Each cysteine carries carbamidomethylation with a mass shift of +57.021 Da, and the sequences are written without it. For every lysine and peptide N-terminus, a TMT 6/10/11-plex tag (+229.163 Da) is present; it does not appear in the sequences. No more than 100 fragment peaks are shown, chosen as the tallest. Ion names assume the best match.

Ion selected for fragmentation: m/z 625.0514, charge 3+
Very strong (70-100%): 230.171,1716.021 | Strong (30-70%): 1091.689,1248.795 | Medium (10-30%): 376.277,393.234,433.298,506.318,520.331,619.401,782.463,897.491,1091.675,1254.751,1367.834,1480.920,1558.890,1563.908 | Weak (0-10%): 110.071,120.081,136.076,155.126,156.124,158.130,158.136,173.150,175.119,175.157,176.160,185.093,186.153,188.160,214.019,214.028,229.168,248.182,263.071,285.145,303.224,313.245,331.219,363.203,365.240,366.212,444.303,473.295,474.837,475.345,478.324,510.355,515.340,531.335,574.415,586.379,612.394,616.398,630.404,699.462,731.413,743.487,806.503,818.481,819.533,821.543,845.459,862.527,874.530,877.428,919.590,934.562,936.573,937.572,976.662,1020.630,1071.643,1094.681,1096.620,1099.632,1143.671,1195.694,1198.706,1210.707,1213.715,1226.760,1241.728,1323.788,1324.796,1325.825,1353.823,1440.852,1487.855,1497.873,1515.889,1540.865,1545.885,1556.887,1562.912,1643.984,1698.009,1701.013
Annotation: 376.277 [y1 +K] | 433.298 [y2 +G] | 520.331 [y3 +S] | 782.463 [y5 +YV] | 897.491 [y6 +D] | 1367.834 [y8 +LK] | 1480.920 [y9 +I] | 393.234 [b1 +Y] | 506.318 [b2 +I] | 619.401 [b3 +L] | 976.662 [b4 +K] | 1091.689 [b5 +D] | 1254.751 [b6 +Y] | 1353.823 [b7 +V] | 1440.852 [b8 +S] | 1497.873 [b9 +G] | 365.240 [a1] | 478.324 [a2] | 1226.760 [a6] | 1325.825 [a7] | 586.379 [internal LKD] | 699.462 [internal ILKD] | 136.076 [imm. Y] | 230.171 [intact tag]
Peptide call: YILKDYVSGK [very strong]
PTMs: only the fixed ones
Molecular formula: C80[13C]12H148N15[15N]3O22
Calculated monoisotopic mass: 1872.1329 Da
Cleavages seen: 9 of 9
From protein: Large subunit GTPase 1 homolog (LSG1, Q9H089)
Residues: 534-543
Organism: Homo sapiens

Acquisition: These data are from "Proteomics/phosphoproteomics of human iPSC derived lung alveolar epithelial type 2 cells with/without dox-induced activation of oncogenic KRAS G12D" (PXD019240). In terms of species, the sample is from Homo sapiens. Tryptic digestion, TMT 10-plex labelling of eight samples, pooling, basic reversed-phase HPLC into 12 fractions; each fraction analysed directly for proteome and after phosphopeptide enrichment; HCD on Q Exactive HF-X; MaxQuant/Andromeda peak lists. The sample: strain: iPSC line with NKX2-1 GFP and SFTPC tdTomato reporters; material: iPSC-derived alveolar epithelial type 2 cells; genotype: doxycycline-inducible KRAS G12D in AAVS1; extract: whole proteome; tmt mix: doxycycline vs vehicle. Protease used: trypsin. MS/MS acquired on Q Exactive HF-X. Note that fragments of known charge are reported as if singly charged.